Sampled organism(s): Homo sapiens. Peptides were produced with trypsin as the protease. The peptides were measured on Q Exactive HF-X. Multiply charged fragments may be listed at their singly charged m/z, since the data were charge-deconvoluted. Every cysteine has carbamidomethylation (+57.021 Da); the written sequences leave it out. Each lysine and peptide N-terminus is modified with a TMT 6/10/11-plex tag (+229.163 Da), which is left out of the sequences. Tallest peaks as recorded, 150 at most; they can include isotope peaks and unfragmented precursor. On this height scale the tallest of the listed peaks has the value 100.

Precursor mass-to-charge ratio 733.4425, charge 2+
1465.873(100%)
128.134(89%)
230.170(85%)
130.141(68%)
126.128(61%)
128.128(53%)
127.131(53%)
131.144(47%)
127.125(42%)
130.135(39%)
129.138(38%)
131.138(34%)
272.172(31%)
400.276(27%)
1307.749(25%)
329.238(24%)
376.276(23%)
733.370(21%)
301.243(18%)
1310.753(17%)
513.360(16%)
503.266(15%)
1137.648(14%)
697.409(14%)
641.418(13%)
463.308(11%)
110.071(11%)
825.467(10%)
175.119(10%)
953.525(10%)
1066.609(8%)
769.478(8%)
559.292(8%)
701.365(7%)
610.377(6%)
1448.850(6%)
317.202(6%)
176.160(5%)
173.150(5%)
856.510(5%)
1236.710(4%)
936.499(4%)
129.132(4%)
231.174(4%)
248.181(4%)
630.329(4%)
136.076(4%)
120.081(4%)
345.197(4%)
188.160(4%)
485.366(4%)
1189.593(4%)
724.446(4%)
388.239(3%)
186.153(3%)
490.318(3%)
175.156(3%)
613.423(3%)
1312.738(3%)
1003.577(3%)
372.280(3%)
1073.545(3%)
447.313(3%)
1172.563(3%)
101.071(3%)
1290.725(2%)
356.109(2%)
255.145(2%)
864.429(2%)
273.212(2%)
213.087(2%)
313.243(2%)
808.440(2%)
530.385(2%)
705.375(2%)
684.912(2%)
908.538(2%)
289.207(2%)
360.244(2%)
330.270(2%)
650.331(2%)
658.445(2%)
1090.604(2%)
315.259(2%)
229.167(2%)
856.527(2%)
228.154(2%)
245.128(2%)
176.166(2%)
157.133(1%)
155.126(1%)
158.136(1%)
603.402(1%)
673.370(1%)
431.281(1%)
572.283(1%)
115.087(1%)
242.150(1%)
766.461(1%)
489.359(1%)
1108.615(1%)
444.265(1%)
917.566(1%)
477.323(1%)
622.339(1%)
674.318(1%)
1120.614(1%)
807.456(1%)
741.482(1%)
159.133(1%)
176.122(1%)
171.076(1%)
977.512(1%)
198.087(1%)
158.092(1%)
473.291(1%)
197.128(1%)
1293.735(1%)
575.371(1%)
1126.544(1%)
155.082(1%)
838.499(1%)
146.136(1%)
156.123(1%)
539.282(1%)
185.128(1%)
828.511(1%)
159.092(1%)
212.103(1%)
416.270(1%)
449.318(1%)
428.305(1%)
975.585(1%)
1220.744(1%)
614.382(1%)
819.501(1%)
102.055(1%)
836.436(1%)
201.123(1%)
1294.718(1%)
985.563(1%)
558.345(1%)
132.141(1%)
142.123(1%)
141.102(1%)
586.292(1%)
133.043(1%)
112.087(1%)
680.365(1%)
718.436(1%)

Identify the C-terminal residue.
Lysine [K].

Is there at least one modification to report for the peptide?
No.

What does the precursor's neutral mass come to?
1464.870 Da. Working: subtract the proton mass 1.00728 from the m/z, then multiply by 2.

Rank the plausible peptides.
* VALQQSFSK: 99%

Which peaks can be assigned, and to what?
101.071 -> imm Q; 120.081 -> imm F; 126.128 -> reporter ion; 127.125 -> reporter ion; 127.131 -> reporter ion; 128.128 -> reporter ion; 128.134 -> reporter ion; 129.132 -> reporter ion; 129.138 -> reporter ion; 130.135 -> reporter ion; 130.141 -> reporter ion; 131.138 -> reporter ion; 131.144 -> reporter ion; 132.141 -> reporter ion isotope; 230.170 -> cleaved tag; 231.174 -> cleaved tag isotope; 301.243 -> a1; 329.238 -> b1; 372.280 -> a2; 376.276 -> y1; 400.276 -> b2; 463.308 -> y2; 485.366 -> a3; 513.360 -> b3; 610.377 -> y3; 613.423 -> a4; 641.418 -> b4; 697.409 -> y4; 741.482 -> a5; 769.478 -> b5; 807.456 -> y5-18; 808.440 -> y5-17; 825.467 -> y5; 828.511 -> a6; 838.499 -> b6-18; 856.510 -> b6; 936.499 -> y6-17; 953.525 -> y6; 975.585 -> a7; 985.563 -> b7-18; 1003.577 -> b7; 1066.609 -> y7; 1090.604 -> b8; 1120.614 -> y8-17; 1137.648 -> y8; 1465.873 -> precursor

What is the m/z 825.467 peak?
m/z 825.467 is labelled y5, which refers to the last 5 residues (QSFSK), charge 1+.

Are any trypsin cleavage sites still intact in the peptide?
No, none.

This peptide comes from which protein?
Disco-interacting protein 2 homolog B (DIP2B, Q9P265), residues 1292 to 1300.

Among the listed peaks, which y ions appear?
y1, y2, y3, y4, y5, y6, y7 and y8.